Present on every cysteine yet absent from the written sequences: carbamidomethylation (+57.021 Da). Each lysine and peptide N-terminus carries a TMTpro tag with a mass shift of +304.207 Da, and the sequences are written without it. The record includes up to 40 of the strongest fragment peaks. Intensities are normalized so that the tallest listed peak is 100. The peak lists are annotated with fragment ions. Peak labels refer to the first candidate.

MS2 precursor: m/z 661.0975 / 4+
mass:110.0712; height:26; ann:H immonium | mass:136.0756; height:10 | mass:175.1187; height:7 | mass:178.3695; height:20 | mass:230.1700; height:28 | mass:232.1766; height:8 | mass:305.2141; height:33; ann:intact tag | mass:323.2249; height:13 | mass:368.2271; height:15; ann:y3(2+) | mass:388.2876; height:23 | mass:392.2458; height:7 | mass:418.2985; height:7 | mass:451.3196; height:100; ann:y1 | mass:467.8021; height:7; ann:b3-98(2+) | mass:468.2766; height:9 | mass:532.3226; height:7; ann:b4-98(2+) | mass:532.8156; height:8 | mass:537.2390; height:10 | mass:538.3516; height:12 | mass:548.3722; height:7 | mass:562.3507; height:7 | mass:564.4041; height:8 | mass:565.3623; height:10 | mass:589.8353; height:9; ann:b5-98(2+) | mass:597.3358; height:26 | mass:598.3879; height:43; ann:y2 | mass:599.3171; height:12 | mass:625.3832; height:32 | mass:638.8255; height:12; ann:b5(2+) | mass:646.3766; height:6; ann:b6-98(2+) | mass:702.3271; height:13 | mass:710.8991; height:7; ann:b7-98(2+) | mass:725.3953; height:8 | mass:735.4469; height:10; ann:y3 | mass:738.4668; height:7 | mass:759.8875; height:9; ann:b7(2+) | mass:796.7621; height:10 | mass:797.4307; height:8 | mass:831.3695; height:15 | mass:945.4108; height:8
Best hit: NKT[Phospho]EDLEATSEHFK [high, 99%]
Chemical formula: C94[13C]21H185N22[15N]6O39P; Precursor error: -0.3 ppm; Share of listed intensity explained: 46%; Backbone bonds with an ion: 5 of 13; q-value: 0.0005; Protein: Vesicle-associated membrane protein 8 (Vamp8, O70404); Residues: 46-59; Taxon: Mus musculus; Precursor neutral mass: 2640.361 Da; Order not fixed by the main ion series: N1-D5, L6-E7, A8-E11

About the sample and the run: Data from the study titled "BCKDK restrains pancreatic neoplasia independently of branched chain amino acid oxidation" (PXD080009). This sample is of Mus musculus origin. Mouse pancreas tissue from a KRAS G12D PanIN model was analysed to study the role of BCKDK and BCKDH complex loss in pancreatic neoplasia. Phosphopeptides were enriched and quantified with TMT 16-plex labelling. Sample details: material: pancreas tissue; extract: phosphopeptide enrichment (Fe-NTA). Proteolysis: trypsin. MS2 spectra: HCD, acquired on Orbitrap Fusion Lumos.